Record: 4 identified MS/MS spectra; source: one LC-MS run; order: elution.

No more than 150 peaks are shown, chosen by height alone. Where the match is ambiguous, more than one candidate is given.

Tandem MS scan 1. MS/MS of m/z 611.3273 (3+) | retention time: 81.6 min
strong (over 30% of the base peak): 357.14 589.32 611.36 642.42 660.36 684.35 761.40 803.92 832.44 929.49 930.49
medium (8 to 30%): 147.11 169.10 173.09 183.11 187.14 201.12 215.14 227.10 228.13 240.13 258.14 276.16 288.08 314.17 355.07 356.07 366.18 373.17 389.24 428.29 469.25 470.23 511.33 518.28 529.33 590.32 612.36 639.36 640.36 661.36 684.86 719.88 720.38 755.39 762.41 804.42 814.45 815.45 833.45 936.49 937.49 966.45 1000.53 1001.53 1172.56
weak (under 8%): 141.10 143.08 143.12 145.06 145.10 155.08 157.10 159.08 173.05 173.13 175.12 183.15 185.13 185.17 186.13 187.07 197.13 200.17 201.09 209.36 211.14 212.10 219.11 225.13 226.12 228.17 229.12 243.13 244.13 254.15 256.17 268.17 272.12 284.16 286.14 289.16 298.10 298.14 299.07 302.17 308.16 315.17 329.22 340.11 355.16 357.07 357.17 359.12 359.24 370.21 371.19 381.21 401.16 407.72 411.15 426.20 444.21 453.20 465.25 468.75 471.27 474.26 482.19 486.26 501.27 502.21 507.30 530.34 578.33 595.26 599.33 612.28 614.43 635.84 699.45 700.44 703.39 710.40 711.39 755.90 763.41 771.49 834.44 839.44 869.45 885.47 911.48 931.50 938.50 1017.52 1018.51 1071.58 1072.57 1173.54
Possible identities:
  KVTVTIGDDAATAAEIEK (confidence 0.99)
Precursor error: +1.4 ppm; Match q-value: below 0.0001; Species: Bdellovibrio bacteriovorus; Measured neutral mass: 1830.960 Da
Matched peaks: internal AA = 143.08, internal GD-CO = 145.06, internal AT-CO = 145.10, y1 = 147.11, internal AT-H2O = 155.08, internal DA-CO = 159.08, internal GD = 173.05, internal AT = 173.09, internal VT-CO = 173.13, internal VT-H2O = 183.11, internal DA = 187.07, internal TI-CO = 187.14, internal TI-H2O = 197.13, a2 = 200.17, internal AE = 201.09, internal VT = 201.12, b2-NH3 = 211.14, internal TI = 215.14, internal EI-H2O = 225.13, internal AAT-H2O = 226.12, b2 = 228.17, internal EI = 243.13, internal AAT = 244.13, b5-H2O(2+) = 256.17, y2-H2O = 258.14, internal AAE = 272.12, y2 = 276.16, internal TVT-H2O = 284.16, internal IGD = 286.14, internal GDD = 288.08, internal TVT = 302.17, internal AEI = 314.17, internal AATA = 315.17, b3 = 329.22, internal GDDA = 359.12, internal TAAE = 373.17, y7(2+) = 381.21, y3 = 389.24, internal IGDD = 401.16, y8-H2O(2+) = 407.72, b4 = 428.29, b9(2+) = 465.25, b5-H2O = 511.33, y4 = 518.28, b5 = 529.33, b5 M+1 = 530.34, y5 = 589.32, y5 M+1 = 590.32, a6 = 614.43, b6 = 642.42, y6 = 660.36, y6 M+1 = 661.36, b7 = 699.45, b7 M+1 = 700.44, y7 = 761.40, y7 M+1 = 762.41, y7 M+2 = 763.41, y8 = 832.44, b17-H2O(2+) = 834.44, y9-H2O = 885.47, b9-H2O = 911.48, b9 = 929.49, b9 M+1 = 930.49, b9 M+2 = 931.50, b10 = 1000.53, b10 M+1 = 1001.53, y10 = 1018.51, b11 = 1071.58, y12-H2O = 1172.56

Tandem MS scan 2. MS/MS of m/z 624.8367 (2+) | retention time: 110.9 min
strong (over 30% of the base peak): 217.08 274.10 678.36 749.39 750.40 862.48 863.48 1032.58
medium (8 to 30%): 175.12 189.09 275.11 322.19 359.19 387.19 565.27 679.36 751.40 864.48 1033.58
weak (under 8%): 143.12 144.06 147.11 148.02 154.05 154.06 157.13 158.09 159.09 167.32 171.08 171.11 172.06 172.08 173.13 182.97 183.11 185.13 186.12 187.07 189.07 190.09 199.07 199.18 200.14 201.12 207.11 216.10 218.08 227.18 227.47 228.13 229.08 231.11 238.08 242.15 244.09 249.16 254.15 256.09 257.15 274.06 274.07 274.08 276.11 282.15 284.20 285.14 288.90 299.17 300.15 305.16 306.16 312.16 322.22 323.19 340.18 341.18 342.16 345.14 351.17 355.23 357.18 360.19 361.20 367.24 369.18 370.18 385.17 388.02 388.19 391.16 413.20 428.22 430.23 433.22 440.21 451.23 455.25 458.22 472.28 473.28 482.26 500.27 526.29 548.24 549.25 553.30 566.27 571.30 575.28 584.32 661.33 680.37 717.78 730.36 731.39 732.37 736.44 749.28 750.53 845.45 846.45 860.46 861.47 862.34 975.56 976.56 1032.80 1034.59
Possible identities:
  SEGLIAINEFR (confidence 0.90)
Precursor error: +6.3 ppm; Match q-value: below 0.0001; Measured neutral mass: 1247.659 Da
Matched peaks: internal GL-CO = 143.12, internal IA-CO = 157.13, y1-NH3 = 158.09, internal GL = 171.11, y1 = 175.12, internal IA = 185.13, internal EG = 187.07, a2 = 189.09, a2 M+1 = 190.09, b2-H2O = 199.07, internal LI-CO = 199.18, internal IN-CO = 200.14, internal NE-CO = 216.10, b2 = 217.08, b2 M+1 = 218.08, internal LI = 227.18, internal IN = 228.13, internal NE = 244.09, b3-H2O = 256.09, b3 = 274.10, b3 M+1 = 275.11, b3 M+2 = 276.11, internal EGL-H2O = 282.15, internal GLI = 284.20, internal AIN = 299.17, internal EGL = 300.15, y2-NH3 = 305.16, y2-NH3 M+1 = 306.16, y2 = 322.19, y2 M+1 = 323.19, internal GLIA = 355.23, internal INE = 357.18, a4 = 359.19, a4 M+1 = 360.19, a4 M+2 = 361.20, b4-H2O = 369.18, b4-H2O M+1 = 370.18, b4 = 387.19, b4 M+1 = 388.19, internal NEF = 391.16, internal AINE = 428.22, y3-H2O = 433.22, y3 = 451.23, a5 = 472.28, a5 M+1 = 473.28, b5-H2O = 482.26, b5 = 500.27, y4-NH3 = 548.24, y4-NH3 M+1 = 549.25, b6-H2O = 553.30, y4 = 565.27, y4 M+1 = 566.27, b6 = 571.30, y5-NH3 = 661.33, y5 = 678.36, y5 M+1 = 679.36, y5 M+2 = 680.37, y6-NH3 = 732.37, y6 = 749.39, y6 M+1 = 750.40, y6 M+2 = 751.40, y7-NH3 = 845.45, y7-NH3 M+1 = 846.45, y7 = 862.48, y7 M+1 = 863.48, y7 M+2 = 864.48, y8 = 975.56, y8 M+1 = 976.56, y9 = 1032.58, y9 M+1 = 1033.58, y9 M+2 = 1034.59

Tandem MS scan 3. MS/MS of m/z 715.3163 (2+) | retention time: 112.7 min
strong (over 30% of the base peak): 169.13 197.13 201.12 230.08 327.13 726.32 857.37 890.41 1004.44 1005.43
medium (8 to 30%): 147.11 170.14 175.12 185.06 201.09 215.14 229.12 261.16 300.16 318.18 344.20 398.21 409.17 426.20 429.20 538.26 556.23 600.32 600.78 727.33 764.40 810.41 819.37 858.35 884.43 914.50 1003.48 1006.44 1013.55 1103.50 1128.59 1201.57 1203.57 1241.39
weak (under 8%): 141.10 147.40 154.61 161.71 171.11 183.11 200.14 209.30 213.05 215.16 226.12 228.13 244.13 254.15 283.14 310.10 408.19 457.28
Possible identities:
  DNPVFMGMGYGNK (confidence 0.99)
Precursor error: +1.0 ppm; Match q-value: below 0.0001; Species: Bdellovibrio bacteriovorus; Measured neutral mass: 1428.618 Da
Matched peaks: y1 = 147.11, internal PV-CO = 169.13, internal PV-CO M+1 = 170.14, internal PV = 197.13, b2-NH3 = 213.05, b2 = 230.08, y2-NH3 = 244.13, y2 = 261.16, b3-NH3 = 310.10, y3 = 318.18, b3 = 327.13, internal PVF = 344.20, a4 = 398.21, b4-H2O = 408.19, b4-NH3 = 409.17, b4 = 426.20, y5 = 538.26, y11(2+) = 600.78, y7 = 726.32, y7 M+1 = 727.33, y8 = 857.37, y9 = 1004.44, y10 = 1103.50

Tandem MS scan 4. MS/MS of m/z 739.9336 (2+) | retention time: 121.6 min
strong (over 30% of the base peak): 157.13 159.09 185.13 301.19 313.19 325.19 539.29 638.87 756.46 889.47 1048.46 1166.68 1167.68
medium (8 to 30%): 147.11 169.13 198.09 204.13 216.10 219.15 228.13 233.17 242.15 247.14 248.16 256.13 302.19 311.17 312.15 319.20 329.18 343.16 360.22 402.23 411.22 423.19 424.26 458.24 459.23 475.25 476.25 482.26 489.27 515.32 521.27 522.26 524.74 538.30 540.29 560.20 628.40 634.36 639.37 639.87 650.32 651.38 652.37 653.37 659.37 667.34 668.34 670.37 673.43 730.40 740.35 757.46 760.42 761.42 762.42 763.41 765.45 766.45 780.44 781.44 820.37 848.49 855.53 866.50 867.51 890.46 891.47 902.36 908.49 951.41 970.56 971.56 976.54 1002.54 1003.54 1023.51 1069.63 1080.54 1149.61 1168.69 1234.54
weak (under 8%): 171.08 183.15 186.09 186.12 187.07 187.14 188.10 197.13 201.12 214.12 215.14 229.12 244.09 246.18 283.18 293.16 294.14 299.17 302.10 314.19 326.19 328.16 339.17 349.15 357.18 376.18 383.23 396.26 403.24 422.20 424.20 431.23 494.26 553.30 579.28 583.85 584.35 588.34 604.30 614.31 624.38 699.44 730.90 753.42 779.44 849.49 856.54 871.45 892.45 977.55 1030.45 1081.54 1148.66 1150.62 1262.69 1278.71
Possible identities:
  AIQPVDVGAILTPGK (confidence 0.99)
Precursor error: +1.5 ppm; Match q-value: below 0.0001; Species: Bdellovibrio bacteriovorus; Measured neutral mass: 1477.853 Da
Matched peaks: y1 = 147.11, a2 = 157.13, b2 = 185.13, y2-H2O = 186.12, y2 = 204.13, internal VGA = 228.13, internal GAI = 242.15, internal TPG = 256.13, y3-H2O = 283.18, y3 = 301.19, y3 M+1 = 302.19, internal PVD = 312.15, b3 = 313.19, b3 M+1 = 314.19, internal QPV = 325.19, internal QPV M+1 = 326.19, internal DVGA = 343.16, y4 = 402.23, y4 M+1 = 403.24, internal PVDV = 411.22, y5 = 515.32, internal PVDVGA = 539.29, internal PVDVGA M+1 = 540.29, y12(2+) = 583.85, y12(2+) M+1 = 584.35, y6 = 628.40, y13-H2O(2+) = 638.87, y13-H2O(2+) M+1 = 639.37, y13-H2O(2+) M+2 = 639.87, y7 = 699.44, y8 = 756.46, y8 M+1 = 757.46, b8-H2O = 762.42, b8-H2O M+1 = 763.41, y9 = 855.53, y9 M+1 = 856.54, y10 = 970.56, y10 M+1 = 971.56, y11 = 1069.63, y12 = 1166.68, y12 M+1 = 1167.68, y12 M+2 = 1168.69
Further peaks fit a co-eluting peptide: QSLFIETAIDNVK [z=2] - b2 = 216.10, y2 = 246.18, b3 = 329.18, y3 = 360.22, y4 = 475.25, b4 = 476.25, y5 = 588.34, y6 = 659.37, y7 = 760.42, y8 = 889.47, b8 = 890.46, y9 = 1002.54, b9 = 1003.54, y10 = 1149.61

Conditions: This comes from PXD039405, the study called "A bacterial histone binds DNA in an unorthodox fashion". Experimental condition: organism: Bdellovibrio bacteriovorus; material: cells; extract: whole cell extract; method: Q Exactive, HCD, 120 min gradient. The protease here was trypsin. Fragmentation technique: HCD.